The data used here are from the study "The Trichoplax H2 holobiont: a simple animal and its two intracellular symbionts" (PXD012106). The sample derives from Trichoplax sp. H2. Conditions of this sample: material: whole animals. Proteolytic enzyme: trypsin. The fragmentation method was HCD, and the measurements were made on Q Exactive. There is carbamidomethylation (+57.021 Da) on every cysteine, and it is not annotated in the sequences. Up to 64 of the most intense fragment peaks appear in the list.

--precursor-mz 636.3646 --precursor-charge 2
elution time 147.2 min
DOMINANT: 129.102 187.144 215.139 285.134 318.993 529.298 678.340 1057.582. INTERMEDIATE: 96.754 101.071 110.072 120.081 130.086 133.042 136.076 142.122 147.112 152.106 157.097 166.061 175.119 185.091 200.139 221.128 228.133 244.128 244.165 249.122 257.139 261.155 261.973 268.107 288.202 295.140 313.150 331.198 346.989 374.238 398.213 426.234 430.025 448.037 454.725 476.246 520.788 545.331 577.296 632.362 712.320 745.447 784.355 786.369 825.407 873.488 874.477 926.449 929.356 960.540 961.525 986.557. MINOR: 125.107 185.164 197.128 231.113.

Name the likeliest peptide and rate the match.
LTPSQLSTISPK
Match probability: 99%

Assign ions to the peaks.
| m/z | ion |
|---|---|
| 147.11 | y1 |
| 244.17 | y2 |
| 331.20 | y3 |
| 545.33 | y5 |
| 632.36 | y6 |
| 745.45 | y7 |
| 960.54 | y9 |
| 1057.58 | y10 |
| 529.30 | y10²⁺ |
| 215.14 | b2 |
| 129.10 | y1-H2O |
| 130.09 | y1-NH3 |
| 520.79 | y10-NH3²⁺ |
| 197.13 | b2-H2O |
| 187.14 | a2 |
| 295.14 | internal-PSQ-H2O |
| 313.15 | internal-PSQ |
| 426.23 | internal-PSQL |
| 101.07 | immonium Q |

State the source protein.
Glutathione synthetase (TRIADDRAFT_52594, B3RJE3, Trichoplax adhaerens), residues 10 to 21.

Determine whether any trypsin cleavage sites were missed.
None present.